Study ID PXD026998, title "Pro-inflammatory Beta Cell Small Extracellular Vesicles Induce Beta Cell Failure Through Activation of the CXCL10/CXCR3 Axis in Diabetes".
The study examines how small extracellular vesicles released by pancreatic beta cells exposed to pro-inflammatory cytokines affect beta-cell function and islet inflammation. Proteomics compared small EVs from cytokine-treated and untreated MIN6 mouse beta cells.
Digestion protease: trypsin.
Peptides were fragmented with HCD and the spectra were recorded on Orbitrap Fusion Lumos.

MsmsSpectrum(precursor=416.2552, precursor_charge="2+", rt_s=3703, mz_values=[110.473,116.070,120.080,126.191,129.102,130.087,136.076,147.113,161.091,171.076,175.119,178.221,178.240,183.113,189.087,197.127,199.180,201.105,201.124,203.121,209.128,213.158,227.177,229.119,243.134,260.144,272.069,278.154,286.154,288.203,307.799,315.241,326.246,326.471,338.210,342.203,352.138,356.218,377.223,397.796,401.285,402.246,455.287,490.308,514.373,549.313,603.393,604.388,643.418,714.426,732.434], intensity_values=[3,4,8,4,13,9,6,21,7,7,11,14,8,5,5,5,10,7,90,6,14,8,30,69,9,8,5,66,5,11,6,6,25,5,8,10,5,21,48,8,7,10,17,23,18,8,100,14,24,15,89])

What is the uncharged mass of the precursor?
Neutral mass = 2 × (m/z − 1.00728) = 830.496 Da.

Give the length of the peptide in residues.
Residue count: 7.

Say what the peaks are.
129.102 = y1-18; 130.087 = y1-17; 147.113 = y1; 199.180 = int LL-28; 201.124 = a2; 213.158 = int LV; 227.177 = int LL; 229.119 = b2; 243.134 = int EL; 260.144 = y2-18; 278.154 = y2; 326.246 = int LLV; 338.210 = int ELL-18; 342.203 = b3; 356.218 = int ELL; 377.223 = y3; 455.287 = b4; 490.308 = y4; 603.393 = y5; 714.426 = y6-18; 732.434 = y6

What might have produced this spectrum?
VELLVMK
Confidence in the match: firm